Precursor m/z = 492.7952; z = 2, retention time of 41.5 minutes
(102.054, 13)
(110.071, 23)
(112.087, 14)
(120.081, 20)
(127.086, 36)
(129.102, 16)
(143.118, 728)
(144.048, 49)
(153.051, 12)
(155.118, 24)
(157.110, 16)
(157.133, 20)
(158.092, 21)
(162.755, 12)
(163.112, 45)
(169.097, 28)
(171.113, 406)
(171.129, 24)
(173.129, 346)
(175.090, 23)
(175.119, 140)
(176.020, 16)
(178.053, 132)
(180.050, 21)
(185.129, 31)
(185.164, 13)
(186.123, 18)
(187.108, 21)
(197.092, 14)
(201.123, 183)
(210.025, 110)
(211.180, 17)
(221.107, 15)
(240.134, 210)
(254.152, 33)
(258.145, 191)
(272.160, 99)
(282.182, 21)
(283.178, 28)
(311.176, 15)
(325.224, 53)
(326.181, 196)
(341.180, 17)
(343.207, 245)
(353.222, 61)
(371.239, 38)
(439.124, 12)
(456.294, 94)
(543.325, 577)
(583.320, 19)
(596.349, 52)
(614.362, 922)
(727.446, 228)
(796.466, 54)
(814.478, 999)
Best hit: AVSLASLPAR
Match probability: 75%
Close rivals: AVSIASLPAR 25%
The I/L forms fit the peaks equally well.
Neutral mass: 983.576 Da
Interpreted peaks (best match): 112.087 immonium R-17; 143.118 a(2); 157.110 y(1)-18; 157.133 LA-28 internal; 158.092 y(1)-17; 169.097 PA internal; 171.113 b(2); 173.129 SL-28 internal; 175.119 y(1); 185.129 LA internal; 187.108 VS internal; 201.123 SL internal; 240.134 b(3)-18; 254.152 SLA-18 internal; 258.145 b(3); 272.160 SLA internal; 282.182 LPA internal; 326.181 y(3)-17; 343.207 y(3); 353.222 b(4)-18; 456.294 y(4); 543.325 y(5); 596.349 y(6)-18; 614.362 y(6); 727.446 y(7); 796.466 y(8)-18; 814.478 y(8)

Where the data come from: Proteins were cut into peptides with trypsin. MS/MS on Q Exactive, fragmentation by HCD.